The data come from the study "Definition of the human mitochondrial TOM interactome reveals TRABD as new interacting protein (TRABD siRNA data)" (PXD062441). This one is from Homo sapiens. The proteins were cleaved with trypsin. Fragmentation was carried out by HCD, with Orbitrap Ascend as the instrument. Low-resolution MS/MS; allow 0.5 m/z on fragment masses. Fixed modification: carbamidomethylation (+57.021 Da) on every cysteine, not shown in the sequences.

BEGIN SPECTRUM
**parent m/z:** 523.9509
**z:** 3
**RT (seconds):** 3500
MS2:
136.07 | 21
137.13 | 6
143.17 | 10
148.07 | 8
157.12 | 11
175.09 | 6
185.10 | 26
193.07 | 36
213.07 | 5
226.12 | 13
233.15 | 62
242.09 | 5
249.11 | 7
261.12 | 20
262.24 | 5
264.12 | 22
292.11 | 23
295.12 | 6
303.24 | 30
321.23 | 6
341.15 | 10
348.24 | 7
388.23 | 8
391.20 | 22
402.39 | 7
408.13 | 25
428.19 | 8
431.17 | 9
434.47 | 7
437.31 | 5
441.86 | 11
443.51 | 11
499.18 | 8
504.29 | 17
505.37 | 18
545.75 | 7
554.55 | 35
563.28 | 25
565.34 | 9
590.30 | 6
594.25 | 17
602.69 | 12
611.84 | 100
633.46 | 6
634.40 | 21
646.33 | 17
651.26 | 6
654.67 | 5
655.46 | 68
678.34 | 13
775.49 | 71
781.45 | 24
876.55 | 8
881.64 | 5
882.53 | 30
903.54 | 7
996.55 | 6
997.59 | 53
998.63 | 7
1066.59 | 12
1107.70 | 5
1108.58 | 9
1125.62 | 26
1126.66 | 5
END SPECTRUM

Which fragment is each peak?
185.10 = y1 +R(+10.01), 321.23 = y2 +K(+8.01), 434.47 = y3 +L, 505.37 = y4 +A, 634.40 = y5 +E, 781.45 = y6 +F, 391.20 = y6++, 882.53 = y7 +T, 441.86 = y7++, 997.59 = y8 +D, 499.18 = y8++, 1125.62 = y9 +Q, 563.28 = y9++, 611.84 = y10++ +P, 655.46 = y11++ +S, 261.12 = b2 +FL, 348.24 = b3 +S, 303.24 = y2-H2O, 554.55 = y9-H2O++, 646.33 = y11-H2O++, 233.15 = a2, 1108.58 = y9-NH3 or a10, 998.63 = y8 iso1, 1126.66 = y9 iso1

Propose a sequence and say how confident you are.
FLSPQDTFEALK(+8.01)R(+10.01), probability 0.99

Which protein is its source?
RNA-binding protein 12 (RBM12, Q9NTZ6), residues 350 to 362.

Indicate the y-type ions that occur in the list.
y1, y2, y3, y4, y5, y6, y7, y8, y9, y10 and y11.

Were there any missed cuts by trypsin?
None were missed.